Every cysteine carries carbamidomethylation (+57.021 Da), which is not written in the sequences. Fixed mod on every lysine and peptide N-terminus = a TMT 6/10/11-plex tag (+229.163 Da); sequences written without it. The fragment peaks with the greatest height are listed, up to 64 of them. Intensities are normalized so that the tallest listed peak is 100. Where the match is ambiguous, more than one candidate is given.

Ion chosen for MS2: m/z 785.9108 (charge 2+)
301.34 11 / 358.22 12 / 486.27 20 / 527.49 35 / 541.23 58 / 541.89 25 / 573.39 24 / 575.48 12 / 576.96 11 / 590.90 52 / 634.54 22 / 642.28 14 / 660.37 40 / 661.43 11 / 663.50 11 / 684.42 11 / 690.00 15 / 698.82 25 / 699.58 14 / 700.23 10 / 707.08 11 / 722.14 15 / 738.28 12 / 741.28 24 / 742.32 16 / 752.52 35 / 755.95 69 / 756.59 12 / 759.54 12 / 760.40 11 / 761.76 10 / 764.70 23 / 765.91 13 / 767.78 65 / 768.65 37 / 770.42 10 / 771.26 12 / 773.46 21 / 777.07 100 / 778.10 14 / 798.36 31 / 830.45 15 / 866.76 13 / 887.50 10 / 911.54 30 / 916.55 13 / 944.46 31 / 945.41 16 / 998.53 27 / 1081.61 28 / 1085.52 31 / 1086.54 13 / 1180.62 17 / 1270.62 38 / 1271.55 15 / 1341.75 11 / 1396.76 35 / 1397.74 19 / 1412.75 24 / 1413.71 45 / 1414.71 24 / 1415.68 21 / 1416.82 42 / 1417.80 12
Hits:
1) AGQSSLGGGHVSER, 99%
Modifications: only the fixed ones
Monoisotopic mass: 1569.8062 Da
Precursor error: +0.5 ppm
Bond coverage: 13 of 13
Ion assignments:
| m/z | ion |
|---|---|
| 777.07 | precursor-H2O++ |
| 541.23 | b10++ |
| 590.90 | b11++ |
| 660.37 | b5 |
| 1270.62 | y13 |
| 1396.76 | b13 |
| 1085.52 | y11 |
| 798.36 | y8 |
| 944.46 | b9 |
| 911.54 | y9 |
| 1081.61 | b10 |
| 998.53 | y10 |
| 698.82 | b13++ |
| 573.39 | b4 |
| 741.28 | y7 |
| 634.54 | b12++ |
| 773.46 | b6 |
| 486.27 | b3 |
| 1397.74 | b13 13C |
| 1180.62 | b11 |
| 945.41 | b9 13C |
| 830.45 | b7 |
| 1271.55 | y13 13C |
| 642.28 | b5-H2O |
| 1086.54 | y11 13C |
| 916.55 | a9 |
| 358.22 | b2 |
| 684.42 | y6 |
| 301.34 | b1 |
| 661.43 | b5 13C |
| 887.50 | b8 |

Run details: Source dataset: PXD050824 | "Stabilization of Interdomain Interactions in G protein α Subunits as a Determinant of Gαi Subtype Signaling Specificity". Sample: Homo sapiens. Digestion of the proteins employed trypsin. Spectra were recorded on Orbitrap Fusion using CID fragmentation. The fragment scans are low resolution (about ±0.5 m/z).